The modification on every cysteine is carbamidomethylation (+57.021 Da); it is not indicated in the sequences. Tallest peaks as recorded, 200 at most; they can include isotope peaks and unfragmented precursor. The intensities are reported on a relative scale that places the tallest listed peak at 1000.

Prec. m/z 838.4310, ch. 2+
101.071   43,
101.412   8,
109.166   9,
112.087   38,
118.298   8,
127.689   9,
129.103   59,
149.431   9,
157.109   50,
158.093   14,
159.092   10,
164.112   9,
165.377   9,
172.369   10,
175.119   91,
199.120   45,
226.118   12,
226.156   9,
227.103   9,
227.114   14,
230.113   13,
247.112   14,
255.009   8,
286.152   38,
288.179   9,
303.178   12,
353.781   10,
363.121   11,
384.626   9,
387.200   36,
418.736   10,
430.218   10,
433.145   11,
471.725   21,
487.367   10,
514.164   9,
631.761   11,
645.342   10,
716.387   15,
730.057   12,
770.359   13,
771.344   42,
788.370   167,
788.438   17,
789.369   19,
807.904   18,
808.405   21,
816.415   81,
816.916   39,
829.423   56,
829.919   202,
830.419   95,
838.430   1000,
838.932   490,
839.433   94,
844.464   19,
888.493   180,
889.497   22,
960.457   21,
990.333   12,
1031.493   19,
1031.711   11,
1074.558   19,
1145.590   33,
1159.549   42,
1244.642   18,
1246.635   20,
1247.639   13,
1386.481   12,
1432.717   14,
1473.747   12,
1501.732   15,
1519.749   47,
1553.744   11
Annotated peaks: 101.071 imm. Q, 112.087 imm. R-NH3, 157.109 y(1)-H2O+, 158.093 y(1)-NH3+, 159.092 imm. W, 175.119 y(1)+, 227.114 b(2)-NH3+, 230.113 internal TQ, 286.152 y(2)-NH3+, 303.178 y(2)+, 387.200 y(3)-NH3+, 430.218 b(3)+, 471.725 b(9)-H2O++, 770.359 b(7)-H2O+, 771.344 b(7)-NH3+, 788.370 b(7)+, 789.369 b(7)+ iso1, 829.423 precursor-H2O++, 829.919 precursor-NH3++, 830.419 precursor-NH3++ iso1, 838.430 precursor++, 838.932 precursor++ iso1, 839.433 precursor++ iso2, 888.493 y(8)+, 889.497 y(8)+ iso1, 960.457 b(9)+, 1031.493 b(10)+, 1074.558 y(10)+, 1145.590 y(11)+, 1159.549 b(11)+, 1246.635 y(12)+, 1247.639 y(12)+ iso1, 1432.717 y(13)+, 1473.747 a(14)+, 1501.732 b(14)+, 1519.749 y(14)+
Likeliest peptide: RSWTAADTAAQITQR (confident, 99%)
Intensity explained: 83%
Bonds covered: 11 of 14
Order not shown by the fragments: A6-D7, T8-A9, I12-T13

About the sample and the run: Sampled organism(s): Homo sapiens. The study asks why the celiac disease associated HLA-DQ variants DQ2.5, DQ2.2 and DQ7.5 carry different disease risks by comparing the self-peptides they present. HLA-DQ molecules were affinity purified from nine EBV-transformed B-lymphoblastoid cell lines, three per DQ type, and the bound peptides were eluted. Each cell line had two biological experiments, each run in triplicate by LC-MS/MS, for label-free relative quantification and binding motif analysis. Sample details: strain: EBV-transformed B-lymphoblastoid cell line; material: cells; medium: RPMI with 10% fetal calf serum; extract: HLA-DQ bound peptides, anti-DQ affinity purification and acid elution; method: nano-LC C18, Q Exactive data-dependent acquisition, positive mode. Tandem mass spectra were obtained by HCD.